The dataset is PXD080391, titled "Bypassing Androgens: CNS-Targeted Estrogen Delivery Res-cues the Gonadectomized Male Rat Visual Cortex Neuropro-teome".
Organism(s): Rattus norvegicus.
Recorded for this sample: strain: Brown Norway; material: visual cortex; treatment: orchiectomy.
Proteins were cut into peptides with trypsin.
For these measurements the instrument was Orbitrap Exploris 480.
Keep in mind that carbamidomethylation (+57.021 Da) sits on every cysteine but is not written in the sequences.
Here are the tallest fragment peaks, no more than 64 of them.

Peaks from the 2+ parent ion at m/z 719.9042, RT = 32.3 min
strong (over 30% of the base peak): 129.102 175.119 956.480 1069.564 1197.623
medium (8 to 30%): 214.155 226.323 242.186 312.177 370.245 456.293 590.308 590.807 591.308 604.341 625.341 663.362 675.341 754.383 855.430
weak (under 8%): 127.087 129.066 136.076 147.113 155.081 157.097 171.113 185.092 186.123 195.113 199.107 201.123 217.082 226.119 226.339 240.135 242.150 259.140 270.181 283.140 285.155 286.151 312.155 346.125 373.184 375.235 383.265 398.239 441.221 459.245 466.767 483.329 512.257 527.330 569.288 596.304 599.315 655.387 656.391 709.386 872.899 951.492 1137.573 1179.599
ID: LKQITTELAEHR
Posterior probability: 99%
Mods: none
Theoretical neutral mass: 1437.7940 Da
Error: -0.1 ppm
Intensity explained: 54%
Cleavages seen: 11 of 11
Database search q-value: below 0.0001
Ion assignments:
y1 175.12
int(QI-CO) 214.16
int(QI) 242.15
b2 242.19
y2 312.18
b3 370.25
y3 441.22
b4 483.33
y4 512.26
y10-H2O²⁺ 590.31
y10-NH3²⁺ 590.81
y10-NH3²⁺ iso1 591.31
y10²⁺ 599.32
y5 625.34
y11²⁺ 663.36
y6 754.38
y7 855.43
y8 956.48
y9 1069.56
y10 1197.62